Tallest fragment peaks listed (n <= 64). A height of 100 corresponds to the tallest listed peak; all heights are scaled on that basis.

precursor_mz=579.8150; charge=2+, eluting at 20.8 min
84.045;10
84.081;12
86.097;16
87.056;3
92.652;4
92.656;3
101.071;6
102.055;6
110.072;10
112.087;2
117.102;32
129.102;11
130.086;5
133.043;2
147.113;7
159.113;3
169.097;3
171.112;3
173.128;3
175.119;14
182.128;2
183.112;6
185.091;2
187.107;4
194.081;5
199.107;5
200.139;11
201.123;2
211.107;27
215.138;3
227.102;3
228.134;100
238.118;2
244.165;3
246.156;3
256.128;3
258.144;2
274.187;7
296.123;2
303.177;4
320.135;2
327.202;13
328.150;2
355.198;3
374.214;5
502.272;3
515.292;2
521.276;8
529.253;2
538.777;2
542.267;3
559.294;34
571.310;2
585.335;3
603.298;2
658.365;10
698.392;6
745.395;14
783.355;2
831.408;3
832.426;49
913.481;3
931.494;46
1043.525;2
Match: VQVSSVGQAQR
Certainty: near certain
Precursor mass error: +0.1 ppm; Intensity explained: 65%; Bond coverage: 9 of 10; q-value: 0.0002; Protein: Ribonuclease H2, subunit C (rnaseh2c, A0A671X010); Protein's organism: Sparus aurata; Order not fixed by the main ion series: V1-Q2
Identified fragments: b2 228.134, y8 832.426, y9 931.494, y5 559.294, b2-NH3 211.107, y7 745.395, y1 175.119, b3 327.202, a2 200.139, imm. Q-NH3 84.045, y6 658.365, y10-H2O²⁺ 521.276, imm. Q 101.071, y3 374.214, int. VS 187.107, y2 303.177, int. VS-H2O 169.097, y4 502.272, y9-H2O 913.481, int. VS-CO 159.113, y5-NH3 542.267, imm. R-NH3 112.087

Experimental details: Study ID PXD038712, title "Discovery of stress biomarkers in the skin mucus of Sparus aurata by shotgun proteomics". Origin (species): Sparus aurata. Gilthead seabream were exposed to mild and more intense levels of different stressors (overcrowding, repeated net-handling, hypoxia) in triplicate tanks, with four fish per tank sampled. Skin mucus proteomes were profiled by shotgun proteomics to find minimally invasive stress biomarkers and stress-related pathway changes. The sample: material: skin mucus; treatment: hypoxia. Digestion enzyme: trypsin. MS used: Q Exactive.